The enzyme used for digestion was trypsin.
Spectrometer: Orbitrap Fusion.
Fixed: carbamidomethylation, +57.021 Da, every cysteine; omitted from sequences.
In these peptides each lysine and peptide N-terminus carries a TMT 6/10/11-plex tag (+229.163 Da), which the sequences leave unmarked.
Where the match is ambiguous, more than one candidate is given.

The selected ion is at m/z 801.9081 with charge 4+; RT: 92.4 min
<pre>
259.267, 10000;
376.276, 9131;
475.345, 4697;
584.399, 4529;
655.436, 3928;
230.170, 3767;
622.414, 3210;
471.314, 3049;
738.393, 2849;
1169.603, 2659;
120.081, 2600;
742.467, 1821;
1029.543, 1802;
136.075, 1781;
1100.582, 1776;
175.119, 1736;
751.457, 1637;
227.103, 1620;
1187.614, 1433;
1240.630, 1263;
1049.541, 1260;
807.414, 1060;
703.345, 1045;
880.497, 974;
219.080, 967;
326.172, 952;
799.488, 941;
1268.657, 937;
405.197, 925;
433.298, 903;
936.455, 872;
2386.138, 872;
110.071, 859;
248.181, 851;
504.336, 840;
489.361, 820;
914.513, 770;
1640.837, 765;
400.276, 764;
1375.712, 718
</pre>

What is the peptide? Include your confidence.
GIAIASGN[+0.9840]DASVAM[+15.9949]AEFISGSEEEFVK
Confidence: 99%

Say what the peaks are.
y1+ at 376.28, y2+ at 475.35, b4+ at 584.40, b5+ at 655.44, tag ion at 230.17, y3+ at 622.41, b3+ at 471.31, b11-H2O+ at 1169.60, imm F at 120.08, b6+ at 742.47, b9+ at 1029.54, b10+ at 1100.58, y4+ at 751.46, b11+ at 1187.61, y9+ at 1240.63, y5+ at 880.50, int AM[+15.9949] at 219.08, b7+ at 799.49, b8+ at 914.51, b16-CH4SO+ at 1640.84, b2+ at 400.28

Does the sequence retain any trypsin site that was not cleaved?
Zero.